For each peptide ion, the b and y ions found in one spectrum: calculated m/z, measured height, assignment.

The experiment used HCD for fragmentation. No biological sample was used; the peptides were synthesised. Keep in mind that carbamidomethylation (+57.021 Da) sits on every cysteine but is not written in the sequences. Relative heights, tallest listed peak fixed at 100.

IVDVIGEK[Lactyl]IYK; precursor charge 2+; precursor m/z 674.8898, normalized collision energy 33
147.113|26.1 y(1)
213.160|54.3 b(2)
310.176|18.2 y(2)
328.187|100.0 b(3)
423.260|14.3 y(3)
427.255|21.7 b(4)
461.766|1.7 y(7)^2+
623.376|18.1 y(4)
752.419|10.7 y(5)
809.440|92.0 y(6)
922.524|65.5 y(7)
1021.593|22.4 y(8)
1136.620|92.2 y(9)
1235.688|12.2 y(10)

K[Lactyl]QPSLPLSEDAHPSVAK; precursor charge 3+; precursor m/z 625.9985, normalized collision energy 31
147.113|100.0 y(1)
218.150|91.5 y(2)
251.155|3.8 y(5)^2+
317.218|1.9 y(3)
329.182|48.5 b(2)
355.203|9.4 y(7)^2+
362.205|1.9 b(6)^2+
404.250|1.8 y(4)
412.717|3.2 y(8)^2+
426.235|1.4 b(3)
477.238|1.1 y(9)^2+
501.303|28.6 y(5)
513.267|1.4 b(4)
520.754|0.6 y(10)^2+
584.298|0.7 b(10)^2+
625.822|99.0 y(12)^2+
638.362|20.0 y(6)
682.364|4.4 y(13)^2+
709.399|5.7 y(7)
723.404|1.8 b(6)
725.880|1.1 y(14)^2+
774.407|32.9 y(15)^2+
824.426|22.0 y(8)
836.488|0.7 b(7)
865.441|9.5 b(16)^2+
953.469|29.0 y(9)
1040.501|12.6 y(10)
1153.585|3.3 y(11)
1250.638|25.5 y(12)
1363.722|1.2 y(13)

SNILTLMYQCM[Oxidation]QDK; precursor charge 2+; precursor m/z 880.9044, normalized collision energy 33
147.113|7.2 y(1)
202.082|100.0 b(2)
262.140|4.6 y(2)
315.166|46.8 b(3)
390.198|4.9 y(3)
428.250|6.1 b(4)
529.298|6.5 b(5)
537.234|8.3 y(4)
936.486|3.0 b(8)

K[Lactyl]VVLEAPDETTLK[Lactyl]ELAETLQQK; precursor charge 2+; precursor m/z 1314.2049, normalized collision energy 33
147.113|12.2 y(1)
275.171|9.8 y(2)
300.192|92.9 b(2)
399.260|100.0 b(3)
403.230|13.2 y(3)
512.344|16.6 b(4)
516.314|12.7 y(4)
617.362|26.6 y(5)
641.387|17.9 b(5)
712.424|8.4 b(6)
746.404|21.2 y(6)
817.441|32.5 y(7)
930.525|23.5 y(8)
958.497|3.9 y(16)^2+
1059.568|26.7 y(9)
1259.684|24.4 y(10)
1372.768|9.7 y(11)
1473.816|9.2 y(12)
1574.864|7.5 y(13)
1703.906|6.2 y(14)
1915.986|38.0 y(16)
1987.023|9.7 y(17)

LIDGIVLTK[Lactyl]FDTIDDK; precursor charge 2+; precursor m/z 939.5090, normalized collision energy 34
147.113|9.6 y(1)
227.175|32.4 b(2)
262.140|33.9 y(2)
342.202|13.6 b(3)
377.167|38.9 y(3)
399.224|90.2 b(4)
490.251|24.7 y(4)
512.308|20.6 b(5)
591.298|50.9 y(5)
611.376|8.3 b(6)
706.325|48.9 y(6)
853.394|69.1 y(7)
1053.510|35.9 y(8)
1154.558|84.9 y(9)
1267.642|100.0 y(10)
1366.710|73.8 y(11)
1479.794|6.0 y(12)
1536.816|11.2 y(13)
1651.843|15.7 y(14)

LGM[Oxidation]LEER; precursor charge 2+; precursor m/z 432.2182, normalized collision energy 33
171.113|4.6 b(2)
175.119|100.0 y(1)
304.162|23.1 y(2)
433.204|94.5 y(3)
546.288|64.9 y(4)
750.345|4.6 y(6)

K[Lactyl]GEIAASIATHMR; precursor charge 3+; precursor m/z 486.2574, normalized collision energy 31
175.119|100.0 y(1)
194.097|2.8 b(3)^2+
222.113|5.4 y(3)^2+
258.145|37.1 b(2)
272.637|6.9 y(4)^2+
286.158|17.0 b(5)^2+
306.159|7.2 y(2)
364.697|7.0 y(6)^2+
365.193|5.4 b(7)^2+
387.187|42.7 b(3)
443.218|25.7 y(3)
443.732|5.4 y(8)^2+
479.250|18.2 y(9)^2+
544.266|35.8 y(4)
571.309|26.4 b(5)
600.314|3.7 y(11)^2+
615.303|39.7 y(5)
642.346|17.1 b(6)
728.387|4.6 y(6)
729.378|10.9 b(7)
815.419|25.2 y(7)
886.456|27.6 y(8)
957.493|10.3 y(9)

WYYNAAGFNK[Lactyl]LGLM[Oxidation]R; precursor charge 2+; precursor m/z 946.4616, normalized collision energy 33
175.119|24.0 y(1)
322.154|100.0 y(2)
350.150|37.5 b(2)
435.238|4.2 y(3)
492.260|25.4 y(4)
513.213|11.8 b(3)
605.344|15.8 y(5)
627.256|2.8 b(4)
633.337|2.2 y(11)^2+
698.293|5.2 b(5)
805.460|5.6 y(6)
919.503|14.6 y(7)
1066.571|8.6 y(8)
1123.593|47.2 y(9)
1194.630|30.5 y(10)
1265.667|13.3 y(11)
1379.710|15.1 y(12)
1542.773|14.5 y(13)

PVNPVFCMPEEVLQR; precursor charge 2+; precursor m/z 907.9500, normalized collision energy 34
175.119|24.8 y(1)
197.128|66.3 b(2)
303.178|3.8 y(2)
311.171|80.1 b(3)
408.224|11.8 b(4)
416.262|6.0 y(3)
507.293|7.5 b(5)
515.330|11.0 y(4)
644.373|13.9 y(5)
752.868|9.1 y(12)^2+
809.889|3.2 y(13)^2+
870.468|80.7 y(7)
1001.508|33.0 y(8)
1161.539|63.5 y(9)
1308.608|100.0 y(10)
1407.676|14.6 y(11)
1504.729|98.1 y(12)
1618.772|19.1 y(13)

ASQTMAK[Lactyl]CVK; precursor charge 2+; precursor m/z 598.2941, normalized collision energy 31
147.113|100.0 y(1)
159.076|68.0 b(2)
246.181|32.6 y(2)
287.135|28.7 b(3)
388.183|47.3 b(4)
406.212|0.4 y(3)
475.707|0.6 b(8)^2+
519.223|11.7 b(5)
590.260|12.0 b(6)
790.376|4.1 b(7)
808.406|0.5 y(6)
1037.512|2.5 y(8)
1124.544|0.9 y(9)